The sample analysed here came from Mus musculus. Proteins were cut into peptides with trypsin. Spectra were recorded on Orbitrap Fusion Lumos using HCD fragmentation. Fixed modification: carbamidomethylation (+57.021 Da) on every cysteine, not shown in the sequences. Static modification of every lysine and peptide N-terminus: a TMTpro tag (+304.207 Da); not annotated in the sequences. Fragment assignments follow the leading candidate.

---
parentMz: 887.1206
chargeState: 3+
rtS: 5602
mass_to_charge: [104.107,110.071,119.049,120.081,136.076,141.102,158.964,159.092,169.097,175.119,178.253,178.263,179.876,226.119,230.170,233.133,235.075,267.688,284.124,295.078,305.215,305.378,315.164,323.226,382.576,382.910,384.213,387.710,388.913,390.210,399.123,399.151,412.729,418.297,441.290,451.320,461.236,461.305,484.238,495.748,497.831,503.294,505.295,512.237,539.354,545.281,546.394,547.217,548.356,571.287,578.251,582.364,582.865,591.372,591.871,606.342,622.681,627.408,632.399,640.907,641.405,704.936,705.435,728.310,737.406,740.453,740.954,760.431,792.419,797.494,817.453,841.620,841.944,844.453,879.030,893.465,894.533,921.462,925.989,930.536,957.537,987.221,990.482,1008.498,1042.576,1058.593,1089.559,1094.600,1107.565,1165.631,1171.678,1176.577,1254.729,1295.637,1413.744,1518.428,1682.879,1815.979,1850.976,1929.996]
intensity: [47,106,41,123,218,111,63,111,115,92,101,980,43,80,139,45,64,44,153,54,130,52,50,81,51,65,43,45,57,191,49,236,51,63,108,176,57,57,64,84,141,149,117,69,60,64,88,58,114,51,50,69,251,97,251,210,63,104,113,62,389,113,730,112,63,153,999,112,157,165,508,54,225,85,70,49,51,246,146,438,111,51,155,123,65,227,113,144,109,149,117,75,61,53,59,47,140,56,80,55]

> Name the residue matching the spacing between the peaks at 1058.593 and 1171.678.
Gap 113.085: leucine or isoleucine (L/I), residue mass 113.084.

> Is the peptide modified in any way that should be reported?
Yes, it has oxidation on M9 and oxidation on M10.

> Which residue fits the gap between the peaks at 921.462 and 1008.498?
Observed 87.036, residue mass 87.032, matched to serine (S).

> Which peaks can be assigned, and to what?
y9+ = 817.453 | y10+ = 930.536 | b5+ = 921.462 | y11+ = 1058.593 | b3+ = 606.342 | y4+ = 390.210 | b4+ = 792.419 | b6-H2O+ = 990.482 | y5+ = 503.294 | tag ion = 305.215 | b6+ = 1008.498 | b2+ = 505.295 | y12+ = 1171.678 | b7-H2O+ = 1089.559 | y8+ = 760.431 | imm. W = 159.092 | b7+ = 1107.565 | y1+ = 175.119 | b8-H2O+ = 1176.577 | internal GGTV = 315.164 | a5+ = 893.465

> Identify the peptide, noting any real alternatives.
EATWESVSM[+15.9949]M[+15.9949]LQLGGTVIGSAR - 99%